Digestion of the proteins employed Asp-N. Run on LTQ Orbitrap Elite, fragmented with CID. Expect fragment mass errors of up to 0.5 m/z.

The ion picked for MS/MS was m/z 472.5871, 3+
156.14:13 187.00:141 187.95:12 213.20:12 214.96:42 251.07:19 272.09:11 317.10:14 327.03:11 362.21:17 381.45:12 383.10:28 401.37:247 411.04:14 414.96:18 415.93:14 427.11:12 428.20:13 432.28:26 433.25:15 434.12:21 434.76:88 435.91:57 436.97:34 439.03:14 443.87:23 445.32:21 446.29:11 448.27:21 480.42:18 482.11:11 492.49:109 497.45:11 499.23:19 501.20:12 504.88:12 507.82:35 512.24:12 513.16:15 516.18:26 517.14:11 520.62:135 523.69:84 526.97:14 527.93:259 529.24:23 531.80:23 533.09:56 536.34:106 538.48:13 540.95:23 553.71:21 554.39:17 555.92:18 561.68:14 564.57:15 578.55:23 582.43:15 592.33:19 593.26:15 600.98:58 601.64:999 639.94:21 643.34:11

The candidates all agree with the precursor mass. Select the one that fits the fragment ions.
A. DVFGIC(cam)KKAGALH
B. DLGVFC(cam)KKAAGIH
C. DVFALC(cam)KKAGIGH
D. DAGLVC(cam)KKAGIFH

Option C, DVFALC(cam)KKAGIGH. b and y ions with a match: 9 for A, 4 for B, 13 for C and 6 for D.

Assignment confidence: very strong, 99%
Peak identities:
* 187.00 = a2+
* 214.96 = b2+
* 383.10 = y4+
* 401.37 = y11+++
* 492.49 = y9++
* 527.93 = y10++
* 601.64 = y11++